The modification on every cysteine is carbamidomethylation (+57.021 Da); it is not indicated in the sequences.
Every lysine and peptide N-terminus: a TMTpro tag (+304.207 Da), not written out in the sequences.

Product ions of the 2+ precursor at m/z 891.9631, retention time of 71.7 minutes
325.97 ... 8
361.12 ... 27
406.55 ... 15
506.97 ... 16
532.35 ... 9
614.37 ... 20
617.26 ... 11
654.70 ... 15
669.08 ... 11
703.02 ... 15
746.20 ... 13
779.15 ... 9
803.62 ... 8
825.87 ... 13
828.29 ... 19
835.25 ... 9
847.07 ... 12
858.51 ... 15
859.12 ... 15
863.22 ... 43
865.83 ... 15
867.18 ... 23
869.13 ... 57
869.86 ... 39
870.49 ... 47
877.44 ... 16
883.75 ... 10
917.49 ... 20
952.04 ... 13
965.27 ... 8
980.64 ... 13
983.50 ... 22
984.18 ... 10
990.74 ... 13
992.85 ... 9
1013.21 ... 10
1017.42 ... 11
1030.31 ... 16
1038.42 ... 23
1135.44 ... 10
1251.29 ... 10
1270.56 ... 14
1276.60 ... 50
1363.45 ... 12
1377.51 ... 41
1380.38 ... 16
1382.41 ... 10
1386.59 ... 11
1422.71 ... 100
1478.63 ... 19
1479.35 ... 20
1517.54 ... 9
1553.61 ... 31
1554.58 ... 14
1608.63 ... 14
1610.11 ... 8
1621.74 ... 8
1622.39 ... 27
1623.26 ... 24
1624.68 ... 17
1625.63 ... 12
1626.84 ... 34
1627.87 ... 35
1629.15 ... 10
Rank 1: TTPS[+27.9949]VVAFTADGER
How sure: fairly high, 85%
Chemical formula: C71[13C]7H124N18[15N]2O27
Theoretical neutral mass: 1781.9120 Da
Explained intensity: 22%
Bonds covered: 7 of 13
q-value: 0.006
From protein: Stress-70 protein, mitochondrial (Hspa9, P38647)
Protein positions: 86-99
Species: Mus musculus
Observed mass: 1781.912 Da
Stretches of unproven order: P3-V5, A7-F8, T9-D11, G12-E13
Assigned peaks: 361.12 y3; 917.49 b6; 965.27 y9; 1135.44 b8; 1276.60 y12; 1377.51 y13; 1422.71 b11; 1608.63 b13

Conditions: Species sampled: Mus musculus. Sample details: material: liver; mixed channels: liver from 8 mouse strains (129S1/SvImJ, A/J, C57BL/6J, CAST/EiJ, NOD/ShiLtJ, NZO/HlLtJ, PWK/PhJ, WSB/EiJ). The proteins were cleaved with trypsin. Fragment spectra were generated by CID and measured on Orbitrap Eclipse. Fragment m/z values are accurate only to about 0.5.